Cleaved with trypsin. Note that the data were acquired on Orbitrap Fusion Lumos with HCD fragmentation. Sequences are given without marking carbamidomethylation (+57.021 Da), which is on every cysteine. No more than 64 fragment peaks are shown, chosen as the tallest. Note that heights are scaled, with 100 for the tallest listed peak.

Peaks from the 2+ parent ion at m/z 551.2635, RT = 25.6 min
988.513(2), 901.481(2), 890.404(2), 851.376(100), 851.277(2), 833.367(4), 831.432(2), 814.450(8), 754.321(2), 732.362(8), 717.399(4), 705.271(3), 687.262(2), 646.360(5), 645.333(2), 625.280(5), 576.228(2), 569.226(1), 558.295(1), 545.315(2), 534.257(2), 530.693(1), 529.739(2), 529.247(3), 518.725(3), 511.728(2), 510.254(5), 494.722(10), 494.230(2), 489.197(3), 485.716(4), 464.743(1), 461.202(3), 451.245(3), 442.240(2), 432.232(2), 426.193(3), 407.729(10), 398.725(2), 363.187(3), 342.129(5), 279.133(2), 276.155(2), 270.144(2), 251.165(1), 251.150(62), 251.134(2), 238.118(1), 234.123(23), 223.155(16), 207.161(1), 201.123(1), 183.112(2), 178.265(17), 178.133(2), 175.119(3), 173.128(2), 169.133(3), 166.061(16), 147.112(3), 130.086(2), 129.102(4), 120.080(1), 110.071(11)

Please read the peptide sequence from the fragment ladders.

Precursor record: m/z 551.2635 | charge 2+ | neutral mass 1100.512 Da.

Series: y; read from: C-terminus; start: water plus a proton (19.018):
y1 147.112: +128.094 = K
y2 276.155: +129.043 = E
y3 363.187: +87.032 = S
y4 510.254: +147.067 = F
y5 625.280: +115.026 = D
y6 754.321: +129.041 = E
y7 851.376: +97.055 = P
Interval from the last y ion to the full peptide (MH+): 250.14 = a gap that could be H + L/I

Sequence with mass gaps: [gap 250.14]PEDFSEK.

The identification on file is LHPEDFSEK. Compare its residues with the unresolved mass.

The gap of 250.14 is LH, calculated 250.143.
The peptide's calculated mass is 1100.514 Da.

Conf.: firm
Assigned peaks: y7 = 851.376; b2 = 251.150; a2 = 223.155; imm. H = 110.071; y8++ = 494.722; y4 = 510.254; y5 = 625.280; internal PED = 342.129; y1-H2O = 129.102; y7-H2O = 833.367; y8-H2O++ = 485.716; y1 = 147.112; y7++ = 426.193; internal PEDFSE = 705.271; internal PEDF = 489.197; y3 = 363.187; internal PEDFS = 576.228; y1-NH3 = 130.086; y6 = 754.321; y2 = 276.155; imm. F = 120.080